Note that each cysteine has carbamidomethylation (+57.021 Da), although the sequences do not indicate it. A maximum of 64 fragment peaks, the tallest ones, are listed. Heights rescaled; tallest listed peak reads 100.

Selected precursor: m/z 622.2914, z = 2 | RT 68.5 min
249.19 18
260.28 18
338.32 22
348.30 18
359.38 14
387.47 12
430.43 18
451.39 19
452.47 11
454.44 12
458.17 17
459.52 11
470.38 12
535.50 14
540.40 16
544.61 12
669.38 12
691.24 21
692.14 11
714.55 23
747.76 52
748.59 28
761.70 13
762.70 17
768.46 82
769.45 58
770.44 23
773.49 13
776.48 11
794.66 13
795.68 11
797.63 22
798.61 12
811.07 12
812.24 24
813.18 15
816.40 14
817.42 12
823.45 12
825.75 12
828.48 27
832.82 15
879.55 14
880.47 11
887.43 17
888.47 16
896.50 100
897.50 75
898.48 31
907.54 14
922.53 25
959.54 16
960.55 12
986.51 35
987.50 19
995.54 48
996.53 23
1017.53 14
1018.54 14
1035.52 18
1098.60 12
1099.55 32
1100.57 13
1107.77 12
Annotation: 338.32 y2 +YR; 451.39 y3 +I; 768.46 y6 +GEM; 896.50 y7 +Q; 995.54 y8 +V; 249.19 b2 +M(ox)T; 348.30 b3 +V; 996.53 y8 iso1
Possible sequences: {"M(ox)TVQGEMIYR": "good"}
PTMs: oxidation on M1 | Precursor mass error: -4.4 ppm | Matched intensity: 24% | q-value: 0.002 | Precursor neutral mass: 1242.568 Da | Order not shown by the fragments: M1-T2, G5-M7, Y9-R10

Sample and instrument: The sample: organism: Bdellovibrio bacteriovorus; material: cells; extract: sucrose gradient top fraction (soluble cytosolic proteins); method: LTQ Orbitrap Velos, CID, 120 min stepped gradient. Cleaved with trypsin. Fragmented by CID. Low-resolution MS/MS; allow 0.5 m/z on fragment masses.